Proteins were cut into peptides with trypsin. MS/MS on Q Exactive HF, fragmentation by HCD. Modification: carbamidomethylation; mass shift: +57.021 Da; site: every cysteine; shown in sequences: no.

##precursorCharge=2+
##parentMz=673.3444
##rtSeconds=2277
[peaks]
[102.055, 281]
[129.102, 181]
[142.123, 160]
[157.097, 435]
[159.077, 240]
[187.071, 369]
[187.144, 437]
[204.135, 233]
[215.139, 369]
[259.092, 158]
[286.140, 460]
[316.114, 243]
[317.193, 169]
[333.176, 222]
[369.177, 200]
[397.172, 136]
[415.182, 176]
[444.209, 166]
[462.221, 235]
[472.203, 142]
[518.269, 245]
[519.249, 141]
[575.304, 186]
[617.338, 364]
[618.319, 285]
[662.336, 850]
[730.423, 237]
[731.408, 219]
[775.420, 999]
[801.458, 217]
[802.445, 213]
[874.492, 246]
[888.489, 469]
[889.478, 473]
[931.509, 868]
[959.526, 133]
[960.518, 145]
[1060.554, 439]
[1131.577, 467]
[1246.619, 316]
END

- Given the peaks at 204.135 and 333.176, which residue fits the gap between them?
  The match is glutamate (E): gap 129.041, residue mass 129.043.

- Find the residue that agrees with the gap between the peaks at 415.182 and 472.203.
  Gap: 57.021 | Match: glycine (G) | Residue mass: 57.021

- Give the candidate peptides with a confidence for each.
  VGQ[+0.9840]EGVISLEEGK (prob. 99%)

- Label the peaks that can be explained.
  102.055  E immonium
129.102  a2
157.097  b2
159.077  int GQ[+0.9840]-CO
187.071  int GQ[+0.9840]
204.135  y2
259.092  int Q[+0.9840]E
286.140  b3
316.114  int GQ[+0.9840]E
333.176  y3
397.172  b4-H2O
415.182  b4
444.209  y4-H2O
462.221  y4
472.203  b5
575.304  y5
662.336  y6
775.420  y7
874.492  y8
931.509  y9
1060.554  y10
1246.619  y12

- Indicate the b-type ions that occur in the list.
  b2, b3, b4 and b5.

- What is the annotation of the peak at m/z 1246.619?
  mz=1246.619; ion=y12; description=the last 12 residues (GQEGVISLEEGK), charge 1+

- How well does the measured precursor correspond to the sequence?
  Using the theoretical m/z of 673.3459, one obtains an error of -2.2 ppm.